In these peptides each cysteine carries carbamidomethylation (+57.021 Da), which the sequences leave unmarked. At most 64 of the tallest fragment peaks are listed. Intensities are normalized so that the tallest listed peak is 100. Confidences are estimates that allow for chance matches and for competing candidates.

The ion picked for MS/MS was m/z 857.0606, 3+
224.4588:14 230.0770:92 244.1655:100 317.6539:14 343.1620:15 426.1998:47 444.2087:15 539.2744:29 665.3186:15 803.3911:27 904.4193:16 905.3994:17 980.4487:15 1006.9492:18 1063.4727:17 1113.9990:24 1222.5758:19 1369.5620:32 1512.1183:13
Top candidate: GDGITVERQWEVDTSEDGDAPHR (0.60)
Observed mass: 2568.160 Da
Identified fragments:
1063.4727 → y18++
1113.9990 → y19++
230.0770 → b3
343.1620 → b4
444.2087 → b5
317.6539 → y6-H2O++
426.1998 → b5-H2O

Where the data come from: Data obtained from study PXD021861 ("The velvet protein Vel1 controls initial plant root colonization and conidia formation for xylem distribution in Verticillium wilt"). This one is from Verticillium dahliae JR2. The sample: strain: JR2; material: mycelium; medium: potato dextrose medium; time: 72 h growth; extract: GFP-Trap affinity pull-down. Proteins were digested with trypsin. Instrument = Q Exactive HF. Processing: isotope clusters collapsed and converted to charge 1; other peaks left as measured.